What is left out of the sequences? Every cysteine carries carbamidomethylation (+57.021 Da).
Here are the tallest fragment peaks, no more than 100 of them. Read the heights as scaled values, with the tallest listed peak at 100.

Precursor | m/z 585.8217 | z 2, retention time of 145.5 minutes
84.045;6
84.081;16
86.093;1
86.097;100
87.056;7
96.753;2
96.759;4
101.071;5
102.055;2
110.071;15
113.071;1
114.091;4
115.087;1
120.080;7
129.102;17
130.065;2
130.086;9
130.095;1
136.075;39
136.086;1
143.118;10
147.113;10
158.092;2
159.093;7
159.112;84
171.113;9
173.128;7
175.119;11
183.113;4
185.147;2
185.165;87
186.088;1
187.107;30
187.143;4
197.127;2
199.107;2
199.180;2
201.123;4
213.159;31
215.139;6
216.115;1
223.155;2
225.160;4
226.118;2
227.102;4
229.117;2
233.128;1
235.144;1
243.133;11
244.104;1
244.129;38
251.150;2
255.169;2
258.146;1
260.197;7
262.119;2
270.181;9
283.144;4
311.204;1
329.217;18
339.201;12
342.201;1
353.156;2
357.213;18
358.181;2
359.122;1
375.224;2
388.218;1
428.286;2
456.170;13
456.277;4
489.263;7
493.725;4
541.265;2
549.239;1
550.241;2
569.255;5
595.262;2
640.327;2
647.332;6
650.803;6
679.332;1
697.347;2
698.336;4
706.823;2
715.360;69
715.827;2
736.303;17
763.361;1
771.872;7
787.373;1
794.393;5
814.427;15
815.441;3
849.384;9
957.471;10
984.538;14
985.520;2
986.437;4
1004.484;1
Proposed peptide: SVGLVPENDLK, 0.99
Monoisotopic mass: 1169.6292 Da | Share of listed intensity explained: 72% | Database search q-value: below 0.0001 | Neutral mass: 1169.629 Da | Order not shown by the fragments: S1-V2, P6-E7
Matched peaks: Imm-E-H2O = 84.05, Imm-K-NH3 = 84.08, Imm-L/I = 86.10, Imm-N = 87.06, Imm-E = 102.06, y1-H2O+ = 129.10, y1-NH3+ = 130.09, int(GL-CO) = 143.12, y1+ = 147.11, a2+ = 159.11, int(GL) = 171.11, int(LV-CO) = 185.17, b2+ = 187.11, int(VP) = 197.13, int(PE-CO) = 199.11, int(DL-CO) = 201.12, int(LV) = 213.16, b3-H2O+ = 226.12, int(PE) = 227.10, int(DL) = 229.12, b3+ = 244.13, y2+ = 260.20, int(VGL) = 270.18, a4+ = 329.22, b4-H2O+ = 339.20, b4+ = 357.21, y6++ = 358.18, int(END) = 359.12, y3+ = 375.22, a5+ = 428.29, int(PEND) = 456.17, b5+ = 456.28, y4+ = 489.26, int(PENDL) = 569.26, y6-H2O+ = 697.35, y6-NH3+ = 698.34, y6+ = 715.36, y7+ = 814.43, y9+ = 984.54

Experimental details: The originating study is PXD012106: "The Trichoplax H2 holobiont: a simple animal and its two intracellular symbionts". The sample was sourced from Trichoplax sp. H2. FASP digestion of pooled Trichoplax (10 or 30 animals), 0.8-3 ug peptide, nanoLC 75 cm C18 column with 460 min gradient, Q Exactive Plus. Enzymatic digestion was performed using trypsin. Fragmentation = HCD.